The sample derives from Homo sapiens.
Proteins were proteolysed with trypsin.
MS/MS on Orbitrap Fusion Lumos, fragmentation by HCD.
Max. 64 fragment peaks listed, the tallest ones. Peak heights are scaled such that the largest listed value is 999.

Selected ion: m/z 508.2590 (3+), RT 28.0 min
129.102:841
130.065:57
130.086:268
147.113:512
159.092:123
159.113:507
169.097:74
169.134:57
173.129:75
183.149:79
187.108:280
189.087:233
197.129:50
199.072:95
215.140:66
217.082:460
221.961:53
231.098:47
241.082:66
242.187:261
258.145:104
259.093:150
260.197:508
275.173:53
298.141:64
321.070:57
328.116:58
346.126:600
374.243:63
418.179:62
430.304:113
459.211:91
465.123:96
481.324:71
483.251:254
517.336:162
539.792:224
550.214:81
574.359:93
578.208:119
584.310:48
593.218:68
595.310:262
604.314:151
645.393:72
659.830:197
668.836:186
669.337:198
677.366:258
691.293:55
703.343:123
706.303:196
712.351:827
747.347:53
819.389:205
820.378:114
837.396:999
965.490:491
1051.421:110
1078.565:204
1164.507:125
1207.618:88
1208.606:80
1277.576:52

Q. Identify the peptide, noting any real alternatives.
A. VSEQ[Deamidated]LKC[Carbamidomethyl]C[Carbamidomethyl]SGILK
Conf.: almost certain, 99%
Other contenders: none

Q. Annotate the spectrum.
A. 129.102 (y1-H2O) | 130.086 (y1-NH3) | 147.113 (y1) | 159.113 (a2) | 169.097 (b2-H2O) | 187.108 (b2) | 189.087 (int(SE-CO)) | 199.072 (int(SE-H2O)) | 217.082 (int(SE)) | 231.098 (int(EQ[Deamidated]-CO)) | 241.082 (int(EQ[Deamidated]-H2O)) | 242.187 (y2-H2O) | 258.145 (int(SGI)) | 259.093 (int(EQ[Deamidated])) | 260.197 (y2) | 298.141 (b3-H2O) | 321.070 (int(C[Carbamidomethyl]C[Carbamidomethyl])) | 328.116 (int(SEQ[Deamidated]-H2O)) | 346.126 (int(SEQ[Deamidated])) | 418.179 (int(C[Carbamidomethyl]SGI)) | 430.304 (y4) | 459.211 (int(SEQ[Deamidated]L)) | 465.123 (int(C[Carbamidomethyl]C[Carbamidomethyl]SG)) | 483.251 (y8++) | 517.336 (y5) | 539.792 (y9++) | 595.310 (y10-H2O++) | 604.314 (y10++) | 659.830 (y11-H2O++) | 668.836 (y11++) | 669.337 (y11++ 13C) | 677.366 (y6) | 703.343 (y12-H2O++) | 712.351 (y12++) | 819.389 (y7-H2O) | 820.378 (y7-NH3) | 837.396 (y7) | 965.490 (y8) | 1207.618 (y10)

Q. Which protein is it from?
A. Bromodomain-containing protein 4 (BRD4, O60885), residues 350 to 362.